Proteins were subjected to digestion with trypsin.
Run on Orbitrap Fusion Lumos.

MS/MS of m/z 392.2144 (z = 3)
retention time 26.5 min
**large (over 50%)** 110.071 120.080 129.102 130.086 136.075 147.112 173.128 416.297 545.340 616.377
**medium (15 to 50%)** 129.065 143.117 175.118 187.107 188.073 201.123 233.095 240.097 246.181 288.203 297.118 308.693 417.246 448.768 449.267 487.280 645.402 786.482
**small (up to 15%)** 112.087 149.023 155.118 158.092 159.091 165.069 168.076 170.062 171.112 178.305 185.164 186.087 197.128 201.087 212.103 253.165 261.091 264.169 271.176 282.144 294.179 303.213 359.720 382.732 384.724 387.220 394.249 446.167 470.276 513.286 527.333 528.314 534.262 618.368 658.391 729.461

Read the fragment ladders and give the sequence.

The neutral mass calculated from the precursor m/z 392.2144 and charge 3+ is 1173.621 Da.

With water plus a proton (19.018) as the starting point, the y ladder from the C-terminus reads:
y1 147.112: +128.094 = K
y2 303.213: +156.101 = R
y3 416.297: +113.084 = L/I
y4 545.340: +129.043 = E
y5 616.377: +71.037 = A
y6 729.461: +113.084 = L/I
y7 786.482: +57.021 = G
Between the last y ion and the whole peptide (MH+): 388.15 = an unresolved gap

For the b series, read from the N-terminus and start from a proton (1.007):
b2 261.091: +260.084 = possibly E + M
b4 446.167: +185.076 = possibly A + N, or G + Q

Between the cleavages of b 261.091 and y 786.482, by the precursor mass: 128.06 = Q

Result: [gap 260.084]QGLAELRK, incomplete where a mass is shown. Any L could be I.

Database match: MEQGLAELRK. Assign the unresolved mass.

260.084: ME, 260.083 by calculation
Whole peptide: calculated 1173.618 Da, measured 1173.621.

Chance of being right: 99%
Marked peaks: 112.09 [immonium R-NH3]; 129.10 [y1-H2O]; 130.09 [y1-NH3]; 147.11 [y1]; 233.10 [a2]; 261.09 [b2]; 264.17 [y4-H2O(2+)]; 303.21 [y2]; 308.69 [y5(2+)]; 416.30 [y3]; 446.17 [b4]; 448.77 [y8-H2O(2+)]; 513.29 [y9-H2O(2+)]; 527.33 [y4-H2O]; 528.31 [y4-NH3]; 545.34 [y4]; 616.38 [y5]; 729.46 [y6]; 786.48 [y7]